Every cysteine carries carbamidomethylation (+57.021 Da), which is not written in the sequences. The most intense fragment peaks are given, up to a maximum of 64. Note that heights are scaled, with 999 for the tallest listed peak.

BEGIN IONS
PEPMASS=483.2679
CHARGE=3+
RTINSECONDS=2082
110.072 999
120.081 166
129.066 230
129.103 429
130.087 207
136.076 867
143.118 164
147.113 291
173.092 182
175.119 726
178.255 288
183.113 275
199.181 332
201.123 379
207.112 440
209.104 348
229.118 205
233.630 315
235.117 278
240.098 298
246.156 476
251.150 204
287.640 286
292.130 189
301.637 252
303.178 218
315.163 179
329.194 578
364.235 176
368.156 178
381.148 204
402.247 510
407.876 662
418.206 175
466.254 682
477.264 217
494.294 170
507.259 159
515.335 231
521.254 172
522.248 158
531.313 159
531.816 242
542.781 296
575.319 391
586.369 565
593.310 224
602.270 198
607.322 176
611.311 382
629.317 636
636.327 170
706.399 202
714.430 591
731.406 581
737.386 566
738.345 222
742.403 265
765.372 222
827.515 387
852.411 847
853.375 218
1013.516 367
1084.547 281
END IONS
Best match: IIHAGDVLYHGPR, confident
Chemical formula: C66H102N20O17
Calculated monoisotopic mass: 1446.7732 Da
Matched intensity: 38%
Bonds covered: 9 of 12
Measured neutral mass: 1446.782 Da
Order not shown by the fragments: G5-D6, G11-P12
Matched peaks: 175.119 y1; 329.194 y3; 466.254 y4; 233.630 y4++; 629.317 y5; 315.163 y5++; 742.403 y6; 1013.516 y9; 507.259 y9++; 1084.547 y10; 542.781 y10++; 611.311 y11++; 407.876 y11+++; 364.235 b3; 607.322 b6; 199.181 a2; 477.264 parent-H2O+++; 110.072 imm H; 136.076 imm Y

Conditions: The sample was taken from Moorella thermoacetica ATCC 39073. Sample conditions: strain: ATCC 39073. The digestion used trypsin. Tandem mass spectra were obtained on Orbitrap Fusion Lumos by means of HCD fragmentation.